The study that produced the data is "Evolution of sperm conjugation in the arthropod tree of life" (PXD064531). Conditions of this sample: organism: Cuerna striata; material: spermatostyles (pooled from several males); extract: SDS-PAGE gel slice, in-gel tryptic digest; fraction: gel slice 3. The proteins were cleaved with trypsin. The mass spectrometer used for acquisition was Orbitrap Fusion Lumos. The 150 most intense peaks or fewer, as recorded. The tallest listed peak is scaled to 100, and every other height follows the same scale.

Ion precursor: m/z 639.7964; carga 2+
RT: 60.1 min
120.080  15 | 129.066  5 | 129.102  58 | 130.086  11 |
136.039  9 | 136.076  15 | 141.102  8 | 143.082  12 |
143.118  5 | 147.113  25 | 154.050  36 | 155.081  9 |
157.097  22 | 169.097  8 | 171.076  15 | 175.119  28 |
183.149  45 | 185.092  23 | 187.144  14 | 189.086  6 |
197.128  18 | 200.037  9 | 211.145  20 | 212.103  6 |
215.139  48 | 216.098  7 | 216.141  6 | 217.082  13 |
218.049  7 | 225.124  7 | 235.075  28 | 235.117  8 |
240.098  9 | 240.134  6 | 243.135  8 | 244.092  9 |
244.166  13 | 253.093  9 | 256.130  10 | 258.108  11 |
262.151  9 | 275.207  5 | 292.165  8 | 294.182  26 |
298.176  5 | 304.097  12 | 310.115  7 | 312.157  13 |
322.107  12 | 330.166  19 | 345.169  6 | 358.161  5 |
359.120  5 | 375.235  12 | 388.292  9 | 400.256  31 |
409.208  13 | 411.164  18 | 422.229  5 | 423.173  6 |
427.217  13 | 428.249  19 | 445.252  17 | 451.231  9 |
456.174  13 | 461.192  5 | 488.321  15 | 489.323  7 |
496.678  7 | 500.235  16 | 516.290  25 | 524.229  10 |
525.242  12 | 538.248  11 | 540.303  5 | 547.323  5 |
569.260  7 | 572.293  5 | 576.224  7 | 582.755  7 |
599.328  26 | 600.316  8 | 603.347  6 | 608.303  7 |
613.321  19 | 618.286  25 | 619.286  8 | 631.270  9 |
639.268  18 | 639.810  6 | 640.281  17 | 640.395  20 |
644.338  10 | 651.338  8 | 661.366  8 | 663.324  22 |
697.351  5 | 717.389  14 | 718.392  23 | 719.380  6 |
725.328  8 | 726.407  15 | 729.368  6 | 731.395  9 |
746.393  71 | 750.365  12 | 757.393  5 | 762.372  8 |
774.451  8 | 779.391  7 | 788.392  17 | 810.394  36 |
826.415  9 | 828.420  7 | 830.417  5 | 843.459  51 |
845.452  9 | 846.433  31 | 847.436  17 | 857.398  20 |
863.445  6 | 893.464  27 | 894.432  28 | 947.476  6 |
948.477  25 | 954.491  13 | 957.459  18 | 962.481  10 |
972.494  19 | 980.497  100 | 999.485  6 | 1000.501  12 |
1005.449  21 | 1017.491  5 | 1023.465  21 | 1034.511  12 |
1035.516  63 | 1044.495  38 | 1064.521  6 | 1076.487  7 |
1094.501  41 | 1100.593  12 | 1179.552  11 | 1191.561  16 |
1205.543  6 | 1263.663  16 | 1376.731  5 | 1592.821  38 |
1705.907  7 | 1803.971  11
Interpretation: SPAEDQLEDFK
Conf.: very high, 99%
Modified residues: none; Elemental formula: C55H83N13O22; Intensity explained: 15%; Bond coverage: 9 of 10; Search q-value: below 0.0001; Precursor neutral mass: 1277.578 Da; Order taken from the database: E4-D5
Assigned peaks:
imm F: 120.080
y1-H2O: 129.102
y1-NH3: 130.086
y1: 147.113
a2: 157.097
b2: 185.092
b3: 256.130
y2: 294.182
y3: 409.208
y4: 538.248
y5: 651.338
y6-NH3: 762.372
y6: 779.391
y8-H2O: 1005.449
y8: 1023.465
y9-H2O: 1076.487
y9: 1094.501
y10: 1191.561
Likely also present: ELSTENDILSR (2+, m/z 638.82): y1 175.119, b2 243.135, y2 262.151, b3 330.166, y3 375.235, y4 488.321, y5 603.347, y6 717.389, y7 846.433, y8 947.476, y9 1034.511